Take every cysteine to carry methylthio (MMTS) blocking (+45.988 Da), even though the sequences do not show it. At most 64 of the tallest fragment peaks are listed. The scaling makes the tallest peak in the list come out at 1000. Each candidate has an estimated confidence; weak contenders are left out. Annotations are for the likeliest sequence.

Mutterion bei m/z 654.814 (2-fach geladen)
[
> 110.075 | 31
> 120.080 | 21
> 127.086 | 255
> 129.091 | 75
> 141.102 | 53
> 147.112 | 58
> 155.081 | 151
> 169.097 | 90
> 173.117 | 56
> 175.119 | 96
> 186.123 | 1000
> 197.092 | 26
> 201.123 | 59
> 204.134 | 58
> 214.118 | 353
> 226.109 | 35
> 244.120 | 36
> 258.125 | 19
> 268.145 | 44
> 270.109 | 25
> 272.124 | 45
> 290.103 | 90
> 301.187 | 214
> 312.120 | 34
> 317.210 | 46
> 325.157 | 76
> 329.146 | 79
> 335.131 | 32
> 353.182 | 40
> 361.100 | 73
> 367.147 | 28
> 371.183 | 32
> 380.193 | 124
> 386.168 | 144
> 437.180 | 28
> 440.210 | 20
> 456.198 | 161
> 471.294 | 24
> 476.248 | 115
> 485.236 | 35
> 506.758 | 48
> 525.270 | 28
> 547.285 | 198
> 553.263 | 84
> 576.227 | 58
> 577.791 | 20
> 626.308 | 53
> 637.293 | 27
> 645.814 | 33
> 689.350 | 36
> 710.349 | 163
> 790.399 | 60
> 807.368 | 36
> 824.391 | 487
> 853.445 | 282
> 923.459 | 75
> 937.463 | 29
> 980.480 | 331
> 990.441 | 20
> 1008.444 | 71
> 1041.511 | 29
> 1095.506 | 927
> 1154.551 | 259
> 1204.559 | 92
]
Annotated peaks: 175.119 is y1+ | 476.248 is y4+ | 547.285 is y5+ | 710.349 is y6+ | 824.391 is y7+ | 923.459 is y8+ | 980.480 is y9+ | 1095.506 is y10+ | 214.118 is b2+ | 329.146 is b3+ | 386.168 is b4+ | 485.236 is b5+ | 807.368 is y7-NH3+ | 197.092 is b2-NH3+ | 312.120 is b3-NH3+ | 186.123 is a2+ | 645.814 is p-H2O++ | 272.124 is int VDG
Best hit: NVDGVNYASVDR - confident, 99%
Monoisotopic mass: 1307.6106 Da; Explained intensity: 56%; Cleavages seen: 8 of 11; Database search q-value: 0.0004; Protein match: cathepsin X (HPBE_LOCUS6195, A0A183FHF3); Neutral mass: 1307.613 Da; Residues whose order the peaks leave open: N1-V2, S9-D11

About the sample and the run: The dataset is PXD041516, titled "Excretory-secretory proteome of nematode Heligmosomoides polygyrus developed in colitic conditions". Sample organism: Heligmosomoides polygyrus bakeri. The study compares the excretory-secretory proteins of Heligmosomoides polygyrus bakeri fourth-stage larvae, males and females, that developed in mice with dextran sulphate sodium-induced colitis or in untreated control mice. Larvae were collected six days after infection, cultured by sex, and their secreted proteins identified by LC-MS/MS. Sample conditions: material: excretory-secretory products; time: L4 stage (6 days post infection). The enzyme used for digestion was trypsin. Measurements were performed with LTQ Orbitrap Elite as the instrument.